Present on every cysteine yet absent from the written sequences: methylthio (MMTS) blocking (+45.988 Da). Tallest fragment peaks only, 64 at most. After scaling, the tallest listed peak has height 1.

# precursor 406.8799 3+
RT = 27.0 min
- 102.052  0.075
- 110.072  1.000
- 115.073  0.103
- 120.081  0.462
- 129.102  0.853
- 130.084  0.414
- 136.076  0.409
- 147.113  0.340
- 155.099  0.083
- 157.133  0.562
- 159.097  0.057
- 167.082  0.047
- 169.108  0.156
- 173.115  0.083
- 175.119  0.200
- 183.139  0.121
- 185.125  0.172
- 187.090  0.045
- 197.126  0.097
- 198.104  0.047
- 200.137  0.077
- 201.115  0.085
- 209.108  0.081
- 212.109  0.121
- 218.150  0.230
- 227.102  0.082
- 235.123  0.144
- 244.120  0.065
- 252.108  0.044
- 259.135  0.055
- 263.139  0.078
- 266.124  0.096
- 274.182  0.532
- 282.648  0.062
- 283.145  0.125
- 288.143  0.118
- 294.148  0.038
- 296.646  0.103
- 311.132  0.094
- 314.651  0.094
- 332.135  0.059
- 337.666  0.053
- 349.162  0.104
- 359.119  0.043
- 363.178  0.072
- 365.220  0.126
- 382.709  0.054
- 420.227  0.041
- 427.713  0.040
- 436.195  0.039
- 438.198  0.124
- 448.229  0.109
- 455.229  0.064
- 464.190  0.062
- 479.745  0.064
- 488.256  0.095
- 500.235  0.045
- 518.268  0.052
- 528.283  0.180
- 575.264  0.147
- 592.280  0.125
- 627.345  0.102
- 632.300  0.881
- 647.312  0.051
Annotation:
110.072: imm. H
120.081: imm. F
129.102: y1-H2O
136.076: imm. Y
147.113: y1
218.150: y2
227.102: b2-NH3
296.646: b5^2
337.666: b6-NH3^2
349.162: internal-PNH
365.220: y3
382.709: y6^2
427.713: b7^2
438.198: b4-NH3
448.229: internal-PNHV
455.229: b4
464.190: internal-DPNH
479.745: y8-NH3^2
488.256: y8^2
528.283: y4
575.264: b5-NH3
592.280: b5
627.345: y5
Leading candidate: KDPNHVYFAK
Confidence: 0.99
Modified residues: none | Elemental formula: C57H83N15O15 | Matched intensity: 47% | Backbone bonds with an ion: 7 of 9 | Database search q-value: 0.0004 | Protein's organism: Campylobacter jejuni | Precursor neutral mass: 1217.618 Da | Order not fixed by the main ion series: K1-D2, P3-N4

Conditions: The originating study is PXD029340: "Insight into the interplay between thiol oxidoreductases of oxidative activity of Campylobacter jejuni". In terms of species, the sample is from Campylobacter jejuni subsp. jejuni 81116. The study characterises the oxidative Dsb disulfide-bond system of Campylobacter jejuni, combining structural and biochemical work on two monomeric DsbA proteins. Comparative proteomics of periplasmic extracts compared wild-type cells with a double mutant lacking DsbA1 and C8J_1298, with three biological replicates each, to identify Dsb substrates. Sample conditions: strain: 81116; genome: CP000814; material: cells; extract: periplasmic proteins (osmotic shock, TCA precipitation); medium: BHI with 5% fetal bovine serum; time: 16-18 h; setting: microaerobic, 37 °C. Digest: trypsin. Spectra from Q Exactive.